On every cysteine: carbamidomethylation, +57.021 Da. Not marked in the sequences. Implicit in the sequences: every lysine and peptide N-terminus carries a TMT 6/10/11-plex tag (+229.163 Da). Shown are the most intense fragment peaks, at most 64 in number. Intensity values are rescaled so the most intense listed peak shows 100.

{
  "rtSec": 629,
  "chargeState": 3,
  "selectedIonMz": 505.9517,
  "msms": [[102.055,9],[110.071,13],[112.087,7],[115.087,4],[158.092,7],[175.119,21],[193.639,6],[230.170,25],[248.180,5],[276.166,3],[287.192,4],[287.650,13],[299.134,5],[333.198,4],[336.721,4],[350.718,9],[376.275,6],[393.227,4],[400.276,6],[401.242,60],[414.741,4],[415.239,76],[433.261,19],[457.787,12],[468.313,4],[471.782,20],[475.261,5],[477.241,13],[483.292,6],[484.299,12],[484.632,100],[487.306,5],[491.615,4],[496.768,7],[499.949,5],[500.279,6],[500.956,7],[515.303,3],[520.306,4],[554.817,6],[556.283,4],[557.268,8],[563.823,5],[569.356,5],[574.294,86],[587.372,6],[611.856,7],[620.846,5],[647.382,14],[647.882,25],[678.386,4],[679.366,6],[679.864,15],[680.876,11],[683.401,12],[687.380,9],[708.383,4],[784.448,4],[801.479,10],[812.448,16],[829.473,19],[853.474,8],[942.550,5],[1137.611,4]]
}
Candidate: RVTNEIPSNTR (prob. 99%)
Chemical formula: C60[13C]4H111N20[15N]O21
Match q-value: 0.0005
Neutral mass: 1514.833 Da
Peak annotations:
- y1 +R, 175.119
- y2 +T, 276.166
- y4 +SN, 477.241
- y5 +P, 574.294
- y5 2+, 287.650
- y6 +I, 687.380
- b1 2+ +R, 193.639
- b4 2+ +VTN, 350.718
- b5 +E, 829.473
- b5 2+, 415.239
- b6 +I, 942.550
- b6 2+, 471.782
- b7 2+ +P, 520.306
- b8 2+ +S, 563.823
- b9 2+ +N, 620.846
- y1-NH3, 158.092
- y5-H2O, 556.283
- y5-NH3, 557.268
- b2-NH3, 468.313
- b3-NH3, 569.356
- b4-NH3, 683.401
- b5-NH3, 812.448
- b8-H2O 2+, 554.817
- a5, 801.479
- prec-H2O 3+, 499.949
- prec-NH3 3+, 500.279
- internal PSN, 299.134
- imm(E), 102.055
- imm(R-NH3), 112.087
- intact tag, 230.170

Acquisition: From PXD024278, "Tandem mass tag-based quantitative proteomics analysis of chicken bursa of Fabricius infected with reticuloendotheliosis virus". The sample was prepared from Gallus gallus. Proteins were cut into peptides with trypsin. Fragmentation by HCD; spectra measured on Q Exactive Plus.